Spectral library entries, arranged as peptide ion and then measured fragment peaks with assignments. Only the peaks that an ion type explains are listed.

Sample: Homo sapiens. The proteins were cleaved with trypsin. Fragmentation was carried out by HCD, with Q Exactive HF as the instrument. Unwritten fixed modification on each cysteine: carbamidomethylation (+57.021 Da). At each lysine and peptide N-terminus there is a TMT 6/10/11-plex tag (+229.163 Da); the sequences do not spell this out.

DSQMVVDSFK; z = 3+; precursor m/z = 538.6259
560.288; 100.0 = b3
691.328; 77.2 = b4
376.276; 65.3 = y1
230.170; 46.8 = cleaved tag
120.081; 38.7 = immonium F
610.377; 27.0 = y3
663.333; 25.9 = a4
725.403; 23.3 = y4
532.293; 22.8 = a3
523.344; 18.0 = y2
790.397; 15.7 = b5
432.229; 15.5 = b2
824.472; 9.9 = y5
Chance of being right: 99%